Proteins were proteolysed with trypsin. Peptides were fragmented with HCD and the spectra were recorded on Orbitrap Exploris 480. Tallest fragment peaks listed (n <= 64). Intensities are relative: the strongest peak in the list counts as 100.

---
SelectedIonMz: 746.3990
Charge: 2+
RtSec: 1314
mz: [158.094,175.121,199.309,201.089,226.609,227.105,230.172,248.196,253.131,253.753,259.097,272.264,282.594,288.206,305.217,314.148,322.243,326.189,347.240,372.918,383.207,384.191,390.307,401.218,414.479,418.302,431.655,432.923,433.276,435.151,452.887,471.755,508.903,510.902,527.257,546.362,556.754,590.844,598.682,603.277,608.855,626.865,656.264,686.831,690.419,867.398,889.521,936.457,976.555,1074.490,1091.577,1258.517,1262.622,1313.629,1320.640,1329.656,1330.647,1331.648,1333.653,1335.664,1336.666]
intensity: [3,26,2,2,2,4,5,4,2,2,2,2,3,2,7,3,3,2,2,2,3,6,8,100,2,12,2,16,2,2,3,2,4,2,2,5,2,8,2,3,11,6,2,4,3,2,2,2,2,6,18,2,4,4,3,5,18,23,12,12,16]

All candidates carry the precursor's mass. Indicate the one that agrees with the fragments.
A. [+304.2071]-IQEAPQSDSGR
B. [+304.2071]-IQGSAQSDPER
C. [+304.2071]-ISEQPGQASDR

The answer is B. Per candidate, the matched b and y ions number 4 for A, 10 for B and 3 for C.

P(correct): 0.99
Peak assignments: 158.094 y_1-17; 175.121 y_1; 227.105 internal-PE; 305.217 intact tag; 383.207 y_3-18; 384.191 y_3-17; 390.307 a_1; 401.218 y_3; 418.302 b_1; 546.362 b_2; 603.277 y_5; 690.419 b_4; 889.521 b_6; 976.555 b_7; 1074.490 y_10; 1091.577 b_8